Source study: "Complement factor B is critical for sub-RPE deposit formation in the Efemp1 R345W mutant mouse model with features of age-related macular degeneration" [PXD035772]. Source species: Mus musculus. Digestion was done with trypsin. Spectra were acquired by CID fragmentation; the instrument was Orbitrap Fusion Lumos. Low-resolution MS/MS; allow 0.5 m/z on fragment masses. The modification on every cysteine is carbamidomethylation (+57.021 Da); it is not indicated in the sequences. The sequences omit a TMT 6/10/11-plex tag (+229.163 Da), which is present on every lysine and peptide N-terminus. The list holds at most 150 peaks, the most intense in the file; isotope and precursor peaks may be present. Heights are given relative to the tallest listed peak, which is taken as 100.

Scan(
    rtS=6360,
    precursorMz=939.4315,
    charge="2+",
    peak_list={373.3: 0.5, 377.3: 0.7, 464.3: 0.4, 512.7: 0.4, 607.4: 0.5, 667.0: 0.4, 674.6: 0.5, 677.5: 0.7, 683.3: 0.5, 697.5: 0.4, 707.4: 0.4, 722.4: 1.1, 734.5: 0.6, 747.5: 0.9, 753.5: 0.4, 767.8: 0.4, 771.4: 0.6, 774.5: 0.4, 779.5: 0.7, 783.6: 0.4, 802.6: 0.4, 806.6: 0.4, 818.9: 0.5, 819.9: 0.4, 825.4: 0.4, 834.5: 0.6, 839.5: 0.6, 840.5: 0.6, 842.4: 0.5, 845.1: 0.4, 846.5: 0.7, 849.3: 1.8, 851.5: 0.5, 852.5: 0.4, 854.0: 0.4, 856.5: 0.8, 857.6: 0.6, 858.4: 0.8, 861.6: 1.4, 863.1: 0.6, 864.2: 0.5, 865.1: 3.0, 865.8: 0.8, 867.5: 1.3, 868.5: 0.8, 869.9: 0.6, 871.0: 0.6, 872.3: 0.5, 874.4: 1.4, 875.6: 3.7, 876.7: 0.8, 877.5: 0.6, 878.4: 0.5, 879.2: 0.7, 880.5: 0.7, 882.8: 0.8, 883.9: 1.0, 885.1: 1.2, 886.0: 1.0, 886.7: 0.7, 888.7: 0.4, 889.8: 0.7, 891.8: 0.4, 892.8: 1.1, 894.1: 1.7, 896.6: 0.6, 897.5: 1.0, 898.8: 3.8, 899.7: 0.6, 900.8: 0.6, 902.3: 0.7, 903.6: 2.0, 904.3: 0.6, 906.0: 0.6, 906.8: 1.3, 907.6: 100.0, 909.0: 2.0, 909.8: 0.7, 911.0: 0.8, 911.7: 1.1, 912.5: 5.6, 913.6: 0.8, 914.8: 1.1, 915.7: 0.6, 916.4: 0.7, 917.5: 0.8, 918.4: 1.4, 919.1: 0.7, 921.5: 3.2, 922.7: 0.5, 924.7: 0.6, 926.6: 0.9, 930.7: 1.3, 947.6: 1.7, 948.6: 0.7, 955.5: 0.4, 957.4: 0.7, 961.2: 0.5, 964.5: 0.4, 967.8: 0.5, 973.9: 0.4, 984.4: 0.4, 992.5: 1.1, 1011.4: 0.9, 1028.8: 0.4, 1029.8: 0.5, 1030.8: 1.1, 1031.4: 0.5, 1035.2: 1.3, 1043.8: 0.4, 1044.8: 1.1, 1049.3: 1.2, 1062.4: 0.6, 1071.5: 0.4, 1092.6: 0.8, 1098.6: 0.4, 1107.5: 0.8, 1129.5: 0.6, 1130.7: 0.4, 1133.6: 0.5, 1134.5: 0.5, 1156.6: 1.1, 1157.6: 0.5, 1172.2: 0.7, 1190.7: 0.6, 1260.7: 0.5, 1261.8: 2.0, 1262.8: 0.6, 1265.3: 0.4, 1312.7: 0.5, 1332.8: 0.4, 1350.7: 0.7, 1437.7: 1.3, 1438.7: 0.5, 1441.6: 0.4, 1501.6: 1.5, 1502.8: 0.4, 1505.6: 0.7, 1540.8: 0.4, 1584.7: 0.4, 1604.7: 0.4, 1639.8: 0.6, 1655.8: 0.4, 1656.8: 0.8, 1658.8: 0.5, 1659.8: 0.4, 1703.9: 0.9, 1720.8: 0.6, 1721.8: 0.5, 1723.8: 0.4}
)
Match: FSCM(ox)CPQGYEVVR
Confidence in the match: highly likely, 90%
Molecular formula: C77[13C]4H125N20[15N]O24S3; Theoretical neutral mass: 1876.8473 Da; Precursor mass error: +0.6 ppm; Matched intensity: 0%; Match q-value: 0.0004; From protein: EGF-containing fibulin-like extracellular matrix protein 1 (Efemp1, Q8BPB5); Position in protein: 316-328; Organism: Mus musculus; Precursor neutral mass: 1876.848 Da; Order not fixed by the main ion series: F1-R13
Annotation: none made